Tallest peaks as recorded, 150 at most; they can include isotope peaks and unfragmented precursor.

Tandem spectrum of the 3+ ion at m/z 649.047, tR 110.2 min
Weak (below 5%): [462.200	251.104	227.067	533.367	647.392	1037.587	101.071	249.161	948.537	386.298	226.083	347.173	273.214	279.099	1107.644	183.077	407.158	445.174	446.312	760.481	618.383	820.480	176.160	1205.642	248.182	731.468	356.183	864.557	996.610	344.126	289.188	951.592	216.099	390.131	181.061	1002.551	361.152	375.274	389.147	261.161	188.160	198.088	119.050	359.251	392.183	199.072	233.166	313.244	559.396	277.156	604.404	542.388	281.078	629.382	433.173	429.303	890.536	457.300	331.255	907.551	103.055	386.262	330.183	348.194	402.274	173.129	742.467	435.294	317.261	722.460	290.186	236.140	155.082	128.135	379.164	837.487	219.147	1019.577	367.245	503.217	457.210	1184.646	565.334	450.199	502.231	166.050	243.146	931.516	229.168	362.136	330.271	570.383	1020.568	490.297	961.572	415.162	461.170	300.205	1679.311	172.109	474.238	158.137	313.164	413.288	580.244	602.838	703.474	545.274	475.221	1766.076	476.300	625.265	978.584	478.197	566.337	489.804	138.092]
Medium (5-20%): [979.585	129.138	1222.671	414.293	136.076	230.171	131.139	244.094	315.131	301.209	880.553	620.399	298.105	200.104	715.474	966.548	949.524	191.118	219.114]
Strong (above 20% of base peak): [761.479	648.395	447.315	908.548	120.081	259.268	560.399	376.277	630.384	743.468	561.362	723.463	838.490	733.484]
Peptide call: [TMT6plex]-ALFSIFAQDYLAK[TMT6plex] (secure)
Molecular formula: C88[13C]8H147N17[15N]2O23
Intensity explained: 78%
Organism: Bacillus subtilis
Neutral mass: 1944.119 Da
Residues whose order the peaks leave open: S4-I5
Identified fragments: 101.071 is imm(Q), 120.081 is imm(F), 128.135 is reporter, 129.138 is reporter, 131.139 is reporter, 136.076 is imm(Y), 172.109 is internal AQ-CO, 191.118 is internal FA-CO, 200.104 is internal AQ, 216.099 is internal QD-CO, 219.114 is internal FA, 230.171 is cleaved tag, 233.166 is internal LF-CO, 244.094 is internal QD, 249.161 is internal YL-CO, 251.104 is internal DY-CO, 261.161 is internal LF, 273.214 is a1, 277.156 is internal YL, 279.099 is internal DY, 301.209 is b1, 315.131 is internal AQD, 330.183 is internal LFS-H2O, 347.173 is internal FAQ, 348.194 is internal LFS, 359.251 is y1-NH3, 376.277 is y1, 386.298 is a2, 392.183 is internal DYL, 407.158 is internal QDY, 414.293 is b2, 429.303 is y2-H2O, 447.315 is y2, 462.200 is internal FAQD, 478.197 is internal AQDY, 533.367 is a3, 542.388 is y3-H2O, 560.399 is y3, 561.362 is b3, 630.384 is b4-H2O, 723.463 is y4, 733.484 is a5, 743.468 is b5-H2O, 761.479 is b5, 820.480 is y5-H2O, 838.490 is y5, 880.553 is a6, 890.536 is b6-H2O, 908.548 is b6, 948.537 is y6-H2O, 949.524 is y6-NH3, 951.592 is a7, 961.572 is b7-H2O, 966.548 is y6, 979.585 is b7, 1019.577 is y7-H2O, 1020.568 is y7-NH3, 1037.587 is y7, 1107.644 is b8, 1184.646 is y8, 1205.642 is b9-NH3, 1222.671 is b9

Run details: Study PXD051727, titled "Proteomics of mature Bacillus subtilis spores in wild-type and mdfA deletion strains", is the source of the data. Sample from Bacillus subtilis PY79. The sample: strain: PY79; material: mature spores; extract: high pH reversed-phase peptide fraction; fraction: 8. The proteins were cleaved with trypsin. Instrument: Orbitrap Fusion.